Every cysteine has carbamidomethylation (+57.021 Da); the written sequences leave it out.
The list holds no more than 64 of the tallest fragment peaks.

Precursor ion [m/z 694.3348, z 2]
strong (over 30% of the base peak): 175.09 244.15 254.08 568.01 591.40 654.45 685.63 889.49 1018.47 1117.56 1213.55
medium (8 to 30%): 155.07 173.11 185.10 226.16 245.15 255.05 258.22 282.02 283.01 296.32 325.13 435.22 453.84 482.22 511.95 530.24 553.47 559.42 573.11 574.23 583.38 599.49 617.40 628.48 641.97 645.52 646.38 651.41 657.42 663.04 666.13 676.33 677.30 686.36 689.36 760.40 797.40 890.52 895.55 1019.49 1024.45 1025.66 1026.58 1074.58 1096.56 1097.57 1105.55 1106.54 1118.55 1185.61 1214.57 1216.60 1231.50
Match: GPVVEEADRMER
Reliability: 99%
Modifications: none; Molecular formula: C56H94N18O21S; Monoisotopic mass: 1386.6562 Da; Error: -0.8 ppm; Explained intensity: 45%; Bonds covered: 7 of 11; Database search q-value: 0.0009; Measured neutral mass: 1386.655 Da
Identified fragments: b2 155.07, y1 175.09, a3 226.16, b3 254.08, a4 325.13, y3 435.22, y7(2+) 453.84, b5 482.22, y9(2+) 568.01, y4 591.40, y10(2+) 617.40, y11(2+) 666.13, precursor-H2O(2+) 685.63, b8 797.40, y8-NH3 1018.47, y8-NH3+i 1019.49, a11 1185.61, b11 1213.55, b11+i 1214.57, y10-NH3 1216.60

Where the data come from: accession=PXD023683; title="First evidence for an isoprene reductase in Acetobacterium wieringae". Peptides were generated by digestion with trypsin. Run on Orbitrap Fusion Lumos, fragmented with HCD. Fragment masses are of low resolution, good to about 0.5 m/z.